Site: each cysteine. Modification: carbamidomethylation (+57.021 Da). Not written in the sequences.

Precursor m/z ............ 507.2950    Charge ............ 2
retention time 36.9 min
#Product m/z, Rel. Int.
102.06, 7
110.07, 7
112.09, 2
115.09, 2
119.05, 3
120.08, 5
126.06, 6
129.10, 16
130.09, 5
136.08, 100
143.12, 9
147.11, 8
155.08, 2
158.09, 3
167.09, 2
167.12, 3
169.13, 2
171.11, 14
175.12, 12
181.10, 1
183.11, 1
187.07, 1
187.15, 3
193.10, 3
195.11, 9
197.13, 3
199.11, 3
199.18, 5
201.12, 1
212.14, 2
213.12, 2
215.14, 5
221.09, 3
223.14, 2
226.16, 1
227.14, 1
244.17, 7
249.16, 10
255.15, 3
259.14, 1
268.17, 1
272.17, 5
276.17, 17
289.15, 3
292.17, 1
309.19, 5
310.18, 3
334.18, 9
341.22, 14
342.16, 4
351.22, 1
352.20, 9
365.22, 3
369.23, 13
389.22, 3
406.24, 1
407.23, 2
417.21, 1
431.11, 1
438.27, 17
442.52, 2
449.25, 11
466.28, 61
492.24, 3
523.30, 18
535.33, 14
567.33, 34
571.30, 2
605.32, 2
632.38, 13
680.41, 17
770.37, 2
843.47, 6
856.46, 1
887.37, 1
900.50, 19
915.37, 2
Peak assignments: 175.12 (y(1)), 272.17 (y(2)), 369.23 (y(3)), 466.28 (y(4)), 567.33 (y(5)), 680.41 (y(6)), 843.47 (y(7)), 900.50 (y(8)), 171.11 (b(2)), 334.18 (b(3)), 158.09 (y(1)-NH3), 255.15 (y(2)-NH3), 351.22 (y(3)-H2O), 352.20 (y(3)-NH3), 449.25 (y(4)-NH3), 143.12 (a(2)), 167.12 (int PP-CO), 181.10 (int TP-H2O), 187.15 (int IT-CO), 193.10 (int GY-CO), 195.11 (int PP), 197.13 (int IT-H2O), 199.11 (int TP), 215.14 (int IT), 221.09 (int GY), 292.17 (int PPP), 112.09 (imm. R-NH3), 136.08 (imm. Y)
Proposed peptide: IGYITPPPR, 0.99
Molecular formula: C48H76N12O12; Calculated monoisotopic mass: 1012.5706 Da; Explained intensity: 61%; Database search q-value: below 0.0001; Protein match: HAMP domain protein (TPHV1_70002, A0A0B7GWS7); Residues whose order the peaks leave open: none

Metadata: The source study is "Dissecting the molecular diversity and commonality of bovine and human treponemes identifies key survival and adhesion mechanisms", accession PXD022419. Conditions of this sample: material: cell pellet. Digestion enzyme: trypsin. Measured on Q Exactive.